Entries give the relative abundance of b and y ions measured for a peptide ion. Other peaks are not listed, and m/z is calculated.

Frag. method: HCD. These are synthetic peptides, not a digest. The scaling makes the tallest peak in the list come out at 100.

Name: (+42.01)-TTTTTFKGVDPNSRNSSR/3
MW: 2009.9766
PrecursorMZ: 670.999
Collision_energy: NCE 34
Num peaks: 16
175.119 4 y1
346.161 1 b3
459.231 100 y8^2
463.226 1 y4
516.745 1 y9^2
594.789 15 y11^2
653.320 2 b12^2
658.837 11 y12^2
732.371 12 y13^2
782.895 12 y14^2
833.419 11 y15^2
875.424 2 b16^2
883.943 6 y16^2
917.455 6 y8
934.466 2 y17^2
1094.536 5 b10

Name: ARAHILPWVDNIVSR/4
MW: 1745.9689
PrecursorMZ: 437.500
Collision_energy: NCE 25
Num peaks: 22
175.119 6 y1
181.113 2 y3^2
237.655 2 y4^2
262.151 41 y2
275.166 4 b5^2
315.852 6 b8^3
331.708 13 b6^2
361.219 100 y3
380.235 15 b7^2
436.242 7 b4
473.275 37 b8^2
474.303 13 y4
522.809 20 b9^2
549.326 12 b5
580.322 36 b10^2
588.346 14 y5
599.833 1 y10^2
637.344 40 b11^2
662.410 59 b6
693.886 2 b12^2
703.373 10 y6
945.542 5 b8

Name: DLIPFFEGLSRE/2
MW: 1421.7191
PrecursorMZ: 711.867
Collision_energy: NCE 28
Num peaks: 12
229.118 46 b2
342.202 10 b3
391.194 3 y3
504.278 1 y4
541.269 100 y9^2
561.299 10 y5
597.811 8 y10^2
690.342 8 y6
837.410 17 y7
984.479 7 y8
1081.531 82 y9
1194.615 1 y10

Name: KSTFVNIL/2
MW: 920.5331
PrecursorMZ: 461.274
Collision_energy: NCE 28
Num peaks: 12
132.102 69 y1
216.134 2 b2
245.186 20 y2
282.163 5 b5^2
317.182 3 b3
339.184 12 b6^2
359.229 2 y3
395.727 4 b7^2
464.250 27 b4
563.319 28 b5
677.362 100 b6
790.446 50 b7

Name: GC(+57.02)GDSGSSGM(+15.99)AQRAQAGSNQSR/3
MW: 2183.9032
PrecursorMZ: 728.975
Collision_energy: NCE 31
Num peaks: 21
175.119 2 y1
218.059 48 b2
275.081 9 b3
390.108 14 b4
477.140 7 b5
537.774 12 y10^2
591.284 2 y5
601.803 10 y11^2
637.321 18 y12^2
648.306 8 y6
710.839 6 y13^2
719.343 13 y7
739.350 26 y14^2
782.866 41 y15^2
826.382 27 y16^2
847.402 5 y8
854.893 62 y17^2
898.409 77 y18^2
918.439 6 y9
955.922 24 y19^2
984.433 100 y20^2

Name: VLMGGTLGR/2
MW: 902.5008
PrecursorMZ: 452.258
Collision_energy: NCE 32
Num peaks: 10
175.119 4 y1
213.160 25 b2
232.140 2 y2
345.224 2 y3
346.181 2 y7^2
446.272 2 y4
503.294 9 y5
560.315 59 y6
691.356 100 y7
804.440 11 y8

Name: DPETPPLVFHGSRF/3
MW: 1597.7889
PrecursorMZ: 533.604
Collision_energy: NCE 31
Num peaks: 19
213.087 15 b2
302.154 6 y5^2
342.130 14 b3
375.687 3 y6^2
409.219 1 y3
425.221 3 y7^2
443.177 7 b4
466.241 10 y4
481.764 4 y8^2
530.290 28 y9^2
578.817 100 y10^2
603.300 10 y5
629.341 14 y11^2
693.862 1 y12^2
742.388 1 y13^2
750.367 15 y6
849.435 9 y7
962.521 3 y8
1059.573 9 y9

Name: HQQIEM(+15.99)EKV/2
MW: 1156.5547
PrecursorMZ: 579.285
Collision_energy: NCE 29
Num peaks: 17
118.086 2 y1
246.181 34 y2
266.125 72 b2
375.224 3 y3
392.176 8 b6^2
394.183 20 b3
507.267 37 b4
510.755 12 y8^2
520.745 11 b8^2
522.259 17 y4
636.310 44 b5
651.302 16 y5
764.386 18 y6
783.345 42 b6
892.444 60 y7
912.388 100 b7
1020.503 46 y8